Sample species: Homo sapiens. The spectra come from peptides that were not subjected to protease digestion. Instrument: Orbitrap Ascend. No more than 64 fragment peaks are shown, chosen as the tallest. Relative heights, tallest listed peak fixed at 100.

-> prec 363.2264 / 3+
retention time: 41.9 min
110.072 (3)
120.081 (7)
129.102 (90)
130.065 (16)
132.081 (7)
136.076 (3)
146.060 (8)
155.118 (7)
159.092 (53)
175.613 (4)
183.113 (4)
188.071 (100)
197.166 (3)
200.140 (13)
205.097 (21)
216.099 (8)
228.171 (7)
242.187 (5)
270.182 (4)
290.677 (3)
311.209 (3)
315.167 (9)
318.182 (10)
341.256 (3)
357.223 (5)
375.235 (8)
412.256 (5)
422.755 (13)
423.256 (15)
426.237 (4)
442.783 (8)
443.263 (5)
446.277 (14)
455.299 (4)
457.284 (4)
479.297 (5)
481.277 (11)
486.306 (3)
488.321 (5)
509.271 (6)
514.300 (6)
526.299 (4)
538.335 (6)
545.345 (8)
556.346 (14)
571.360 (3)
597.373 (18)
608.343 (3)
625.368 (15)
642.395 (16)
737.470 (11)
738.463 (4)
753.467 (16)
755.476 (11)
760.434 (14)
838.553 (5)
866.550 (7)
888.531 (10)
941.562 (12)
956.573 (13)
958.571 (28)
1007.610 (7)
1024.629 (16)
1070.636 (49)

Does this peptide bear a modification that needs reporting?
No.

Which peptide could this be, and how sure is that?
KAKTNVKLW
Confidence in the match: 0.99
Could also be: nothing close

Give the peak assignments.
ion	m/z
Imm-W	159.092
b2-NH3	183.113
b2	200.140
y1	205.097
b3-NH3	311.209
int(TNV)	315.167
y2	318.182
int(VKL)	341.256
precursor-H2O 3+	357.223
b4-NH3	412.256
int(KTNV)	443.263
y3	446.277
int(NVKL)	455.299
b5-NH3	526.299
y4	545.345
b6-NH3	625.368
b6	642.395
b7-NH3	753.467
y6	760.434
b8-NH3	866.550
y7	888.531
y8-H2O	941.562